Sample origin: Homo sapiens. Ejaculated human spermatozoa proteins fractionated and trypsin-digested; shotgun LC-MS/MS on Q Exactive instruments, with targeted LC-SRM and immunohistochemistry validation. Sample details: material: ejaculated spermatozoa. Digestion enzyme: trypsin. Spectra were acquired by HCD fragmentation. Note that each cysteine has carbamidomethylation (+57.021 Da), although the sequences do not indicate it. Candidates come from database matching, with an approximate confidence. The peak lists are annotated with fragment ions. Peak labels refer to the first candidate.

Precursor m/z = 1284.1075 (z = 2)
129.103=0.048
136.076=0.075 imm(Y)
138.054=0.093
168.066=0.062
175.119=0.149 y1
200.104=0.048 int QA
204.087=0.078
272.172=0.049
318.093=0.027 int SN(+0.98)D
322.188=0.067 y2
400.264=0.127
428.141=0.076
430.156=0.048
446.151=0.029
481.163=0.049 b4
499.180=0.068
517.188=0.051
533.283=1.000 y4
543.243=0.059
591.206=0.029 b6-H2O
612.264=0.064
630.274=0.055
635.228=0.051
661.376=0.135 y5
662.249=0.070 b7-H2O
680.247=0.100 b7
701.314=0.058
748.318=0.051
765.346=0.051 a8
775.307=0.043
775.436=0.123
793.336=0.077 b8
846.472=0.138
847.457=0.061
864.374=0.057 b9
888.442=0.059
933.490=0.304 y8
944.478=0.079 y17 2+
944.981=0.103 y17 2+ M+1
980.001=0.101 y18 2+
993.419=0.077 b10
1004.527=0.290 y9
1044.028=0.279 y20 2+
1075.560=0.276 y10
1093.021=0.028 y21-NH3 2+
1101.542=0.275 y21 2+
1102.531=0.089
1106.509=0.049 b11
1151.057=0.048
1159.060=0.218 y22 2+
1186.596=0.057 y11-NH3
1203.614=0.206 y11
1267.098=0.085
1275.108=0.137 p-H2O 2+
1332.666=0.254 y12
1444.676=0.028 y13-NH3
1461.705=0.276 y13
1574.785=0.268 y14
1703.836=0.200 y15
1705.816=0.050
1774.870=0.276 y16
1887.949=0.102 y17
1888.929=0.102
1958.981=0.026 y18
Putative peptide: YSN(+0.98)DGAALAELEEQAASANKPNFR - 0.99
Modifications: deamidation on N3 | Molecular formula: C109H167N31O41 | Precursor error: +2.7 ppm | From protein: A-kinase anchor protein 4 (AKAP4, Q5JQC9) | Residues: 714-737 | Order taken from the database: Y1-S2, G5-A6, S17-N19, P21-N22